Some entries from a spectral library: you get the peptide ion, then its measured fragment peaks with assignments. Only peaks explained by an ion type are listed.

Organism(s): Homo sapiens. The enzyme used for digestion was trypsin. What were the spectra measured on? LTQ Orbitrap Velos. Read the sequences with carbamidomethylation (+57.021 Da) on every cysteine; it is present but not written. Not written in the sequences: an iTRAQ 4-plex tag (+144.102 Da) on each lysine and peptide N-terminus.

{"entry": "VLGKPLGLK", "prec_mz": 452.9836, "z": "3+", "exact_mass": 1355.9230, "moz": [145.109, 216.184, 244.179, 268.167, 291.217, 330.227, 343.746, 357.264, 404.302, 414.286, 443.313, 448.816, 461.324, 472.337, 472.830, 477.326, 500.845, 533.870, 540.366, 557.388, 574.408, 669.455, 671.462, 686.488], "rel": [387, 154, 193, 29, 459, 105, 443, 37, 110, 34, 154, 132, 435, 79, 64, 77, 380, 33, 37, 927, 155, 36, 999, 42], "label": ["intact tag", "a1", "b1", "internal PLG", "y1", "internal GK", "b4^2", "b2", "y2", "b3", "y3-18", "b6^2", "y3", "y6^2", "y6^2+i", "b7^2", "y7^2", "b8^2", "internal LGKP", "y8^2", "y4", "b4-17", "y5", "b4"]}
Match probability: 0.99

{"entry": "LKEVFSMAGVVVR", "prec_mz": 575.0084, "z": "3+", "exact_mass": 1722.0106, "moz": [104.053, 120.081, 145.108, 175.119, 257.161, 265.699, 330.221, 373.256, 379.755, 453.289, 472.325, 487.800, 496.805, 529.347, 553.321, 562.320, 597.843, 600.384, 626.355, 659.435, 731.425, 733.418, 758.504, 818.457, 965.525], "rel": [96, 456, 178, 297, 88, 237, 999, 135, 704, 343, 84, 526, 530, 708, 92, 80, 108, 869, 169, 198, 305, 99, 169, 417, 118], "label": ["immonium M", "immonium F", "intact tag", "y1", "y2-17", "b2^2", "b3^2", "y3", "b4^2", "b5^2", "y4", "b6-18^2", "b6^2", "y5", "b7-18^2", "b7^2", "b8^2", "y6", "b9^2", "b3", "y7", "y12^2", "b4", "y8", "y9"]}
Match probability: 0.99

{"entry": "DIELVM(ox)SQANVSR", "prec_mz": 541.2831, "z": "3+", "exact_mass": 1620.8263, "moz": [145.107, 175.119, 245.125, 260.137, 262.151, 372.186, 373.220, 474.267, 475.263, 502.263, 504.247, 546.299, 587.354, 597.339, 615.347, 657.332, 674.357, 675.370, 714.416, 744.361, 761.389, 844.428], "rel": [233, 241, 38, 115, 89, 54, 85, 76, 220, 813, 41, 575, 92, 42, 999, 122, 161, 48, 342, 70, 407, 139], "label": ["intact tag", "y1", "y2-17", "b1", "y2", "internal ANVS", "b2", "a3", "y4", "b3", "y9^2", "y5", "a4", "b4-18", "b4", "y6-17", "y6", "y6+i", "b5", "y7-17", "y7", "y8-64"]}
Match probability: 0.99

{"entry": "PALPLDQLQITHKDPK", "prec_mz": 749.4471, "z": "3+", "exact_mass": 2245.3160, "moz": [110.072, 145.108, 183.150, 211.145, 282.184, 285.206, 291.217, 313.201, 326.172, 370.259, 388.270, 398.290, 426.286, 525.292, 567.314, 626.338, 636.424, 751.450, 775.503, 879.511, 911.029, 912.556, 930.040], "rel": [119, 104, 42, 20, 33, 28, 277, 72, 25, 65, 999, 119, 240, 45, 21, 67, 39, 82, 23, 65, 35, 26, 154], "label": ["immonium H", "intact tag", "internal LP-28", "internal LP", "internal ALP", "a2", "y1", "b2", "internal PLD", "y2-18", "y2", "a3", "b3", "internal HKD", "internal PLDQL", "internal THKD", "b5", "b6", "y4", "b7", "y13^2", "y5", "b14^2"]}
Match probability: 0.99

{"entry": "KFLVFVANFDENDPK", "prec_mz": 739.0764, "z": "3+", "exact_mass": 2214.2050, "moz": [120.081, 145.108, 186.087, 219.149, 234.124, 245.077, 247.144, 262.119, 263.103, 282.692, 291.215, 339.233, 370.258, 388.268, 417.307, 462.302, 511.836, 547.354, 564.376, 604.375, 604.877, 617.338, 649.464, 677.461, 677.911, 678.473, 746.378, 748.533, 776.527, 861.404, 895.605, 923.598, 1022.664, 1093.701], "rel": [175, 62, 27, 31, 31, 17, 25, 21, 19, 21, 195, 192, 27, 999, 16, 505, 196, 98, 39, 49, 50, 21, 26, 118, 17, 32, 29, 30, 206, 35, 19, 103, 16, 15], "label": ["immonium F", "intact tag", "internal AN", "internal VF-28", "internal NF-28", "internal DE", "internal VF", "internal NF", "internal FD", "b2^2", "y1", "b3^2", "y2-18", "y2", "b1", "b5^2", "b6^2", "b7^2", "b2", "b8^2", "b8^2+i", "y4", "a3", "b3", "b9^2", "b3+i", "y5", "a4", "b4", "y6", "a5", "b5", "b6", "b7"]}
Match probability: 0.99